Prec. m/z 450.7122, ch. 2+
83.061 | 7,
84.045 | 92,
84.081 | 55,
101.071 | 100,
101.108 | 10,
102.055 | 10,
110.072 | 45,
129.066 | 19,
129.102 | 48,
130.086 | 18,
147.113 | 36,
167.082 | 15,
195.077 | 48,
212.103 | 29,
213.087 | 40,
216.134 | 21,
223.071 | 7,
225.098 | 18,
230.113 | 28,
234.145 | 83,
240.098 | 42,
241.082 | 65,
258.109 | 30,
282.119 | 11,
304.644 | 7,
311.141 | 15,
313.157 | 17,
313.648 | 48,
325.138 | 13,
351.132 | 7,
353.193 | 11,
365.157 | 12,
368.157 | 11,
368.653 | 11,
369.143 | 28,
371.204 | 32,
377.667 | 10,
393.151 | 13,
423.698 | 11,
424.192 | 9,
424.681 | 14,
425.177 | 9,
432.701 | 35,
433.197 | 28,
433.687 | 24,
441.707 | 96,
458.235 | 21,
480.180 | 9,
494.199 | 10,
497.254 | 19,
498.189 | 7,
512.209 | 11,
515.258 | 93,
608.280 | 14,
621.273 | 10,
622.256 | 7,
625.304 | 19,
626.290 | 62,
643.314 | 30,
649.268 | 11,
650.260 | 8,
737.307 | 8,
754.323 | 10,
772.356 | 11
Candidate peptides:
  QEQGSHSK [0.99]
Modified residues: none
Mass error: +0.2 ppm
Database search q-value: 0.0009
Protein's organism: Mus musculus
Neutral mass: 899.410 Da
Residues the ladder does not order: none
Explained peaks: y1 +K at 147.113; y2 +S at 234.145; y3 +H at 371.204; y4 +S at 458.235; y5 +G at 515.258; y6 +Q at 643.314; y7 +E at 772.356; b2 +QE at 258.109; y1-18 at 129.102; y1-17 at 130.086; y2-18 at 216.134; y3-18 at 353.193; y6-18 at 625.304; y6-17 at 626.290; y6-18^2 at 313.157; y6-17^2 at 313.648; b2-18 at 240.098; b2-17 at 241.082; b3-18 at 368.157; b3-17 at 369.143; b4-18 at 425.177; b5-18 at 512.209; b6-18 at 649.268; b6-18^2 at 325.138; b7-18^2 at 368.653; a1 at 101.071; a2 at 230.113; precursor-18^2 at 441.707; internal SH at 225.098; internal GSH at 282.119; imm. E-18 at 84.045; imm. K-17 at 84.081; imm. K at 101.108; imm. E at 102.055; imm. H at 110.072

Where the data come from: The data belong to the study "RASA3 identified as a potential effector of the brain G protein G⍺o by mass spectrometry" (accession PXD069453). The sample under study is from Mus musculus. Proteins were subjected to digestion with trypsin. Instrument = Q Exactive Plus.